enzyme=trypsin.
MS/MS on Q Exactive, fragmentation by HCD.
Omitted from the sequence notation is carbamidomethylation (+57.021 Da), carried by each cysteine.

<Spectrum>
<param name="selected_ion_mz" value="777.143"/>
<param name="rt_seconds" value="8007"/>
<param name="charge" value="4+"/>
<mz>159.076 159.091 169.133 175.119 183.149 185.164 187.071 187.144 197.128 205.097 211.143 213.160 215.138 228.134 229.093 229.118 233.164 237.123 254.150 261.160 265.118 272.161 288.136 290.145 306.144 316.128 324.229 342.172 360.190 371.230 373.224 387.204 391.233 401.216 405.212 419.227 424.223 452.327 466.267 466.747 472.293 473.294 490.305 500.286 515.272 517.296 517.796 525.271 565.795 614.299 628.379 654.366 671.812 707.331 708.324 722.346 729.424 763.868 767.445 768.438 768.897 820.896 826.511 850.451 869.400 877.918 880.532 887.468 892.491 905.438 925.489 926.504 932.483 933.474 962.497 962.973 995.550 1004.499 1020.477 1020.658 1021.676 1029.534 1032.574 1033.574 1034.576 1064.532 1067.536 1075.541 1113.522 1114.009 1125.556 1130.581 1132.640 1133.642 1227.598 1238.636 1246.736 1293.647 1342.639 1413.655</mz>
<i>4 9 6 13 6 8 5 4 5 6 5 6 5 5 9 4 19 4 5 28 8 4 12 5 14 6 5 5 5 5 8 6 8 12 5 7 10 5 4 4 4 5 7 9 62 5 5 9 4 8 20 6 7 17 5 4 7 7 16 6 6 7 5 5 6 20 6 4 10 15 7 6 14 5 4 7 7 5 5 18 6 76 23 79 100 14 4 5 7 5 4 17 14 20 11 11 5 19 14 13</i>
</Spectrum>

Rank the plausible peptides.
WEKPILIDADGINNLADYGDYTPLKDR
Match confidence: 0.99

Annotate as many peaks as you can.
159.091 is imm W, 175.119 is y1, 288.136 is a2, 290.145 is y2, 316.128 is b2, 324.229 is PIL internal, 401.216 is y3-NH3, 614.299 is y10++, 628.379 is y5, 654.366 is b5, 671.812 is y11++, 707.331 is y12++, 729.424 is y6, 763.868 is y13++, 767.445 is b6, 820.896 is y14++, 869.400 is y15-NH3++, 877.918 is y15++, 880.532 is b7, 892.491 is y7, 962.973 is y17++, 995.550 is b8, 1020.477 is y18++, 1064.532 is y9, 1113.522 is y20++, 1227.598 is y10, 1238.636 is b11, 1342.639 is y11, 1413.655 is y12

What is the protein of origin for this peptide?
Bifunctional NAD(P)H-hydrate repair enzyme Nnr (nnr, O67377), residues 336 to 362.